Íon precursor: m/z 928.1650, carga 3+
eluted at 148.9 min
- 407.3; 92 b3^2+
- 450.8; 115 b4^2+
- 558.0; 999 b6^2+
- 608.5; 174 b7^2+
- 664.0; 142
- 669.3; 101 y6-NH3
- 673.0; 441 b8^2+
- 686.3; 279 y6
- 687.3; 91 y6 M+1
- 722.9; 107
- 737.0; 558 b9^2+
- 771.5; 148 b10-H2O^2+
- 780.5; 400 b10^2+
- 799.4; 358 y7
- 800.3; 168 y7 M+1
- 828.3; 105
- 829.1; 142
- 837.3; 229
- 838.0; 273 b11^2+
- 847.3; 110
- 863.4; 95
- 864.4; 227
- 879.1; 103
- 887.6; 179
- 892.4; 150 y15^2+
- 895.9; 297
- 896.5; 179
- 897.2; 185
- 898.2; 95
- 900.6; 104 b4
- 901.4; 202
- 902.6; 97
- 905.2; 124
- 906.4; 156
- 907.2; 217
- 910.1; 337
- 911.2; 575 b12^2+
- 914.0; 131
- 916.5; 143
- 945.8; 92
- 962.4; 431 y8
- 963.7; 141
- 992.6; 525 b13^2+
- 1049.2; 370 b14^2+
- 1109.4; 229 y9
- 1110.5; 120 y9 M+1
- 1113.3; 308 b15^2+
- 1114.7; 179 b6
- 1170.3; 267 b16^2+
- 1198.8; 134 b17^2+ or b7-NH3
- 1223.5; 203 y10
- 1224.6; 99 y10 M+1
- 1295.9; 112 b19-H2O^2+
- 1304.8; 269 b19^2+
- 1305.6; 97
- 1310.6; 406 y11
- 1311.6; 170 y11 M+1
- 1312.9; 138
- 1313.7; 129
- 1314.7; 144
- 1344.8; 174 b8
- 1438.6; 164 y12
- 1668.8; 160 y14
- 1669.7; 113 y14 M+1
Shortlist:
1. (+229.16)-K(+229.16)LISVDTEQSNFYLQNGPDR (99%)
Molecular formula: C117[13C]8H198N30[15N]2O39; Calculated mass: 2781.4703 Da; Intensity explained: 69%; Backbone bonds with an ion: 15 of 19; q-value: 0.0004; From protein: Ceruloplasmin (Cp, Q61147); Protein positions: 43-62; Protein's organism: Mus musculus; Neutral mass: 2781.473 Da; Order not fixed by the main ion series: K1-I3, G17-D19

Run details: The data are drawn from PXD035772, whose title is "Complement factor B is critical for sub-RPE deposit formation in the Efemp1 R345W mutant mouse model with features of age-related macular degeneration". Source species: Mus musculus. The sample was digested using trypsin. Instrument: Orbitrap Fusion Lumos (fragmentation by CID). MS2 resolution: low (0.5 m/z tolerance).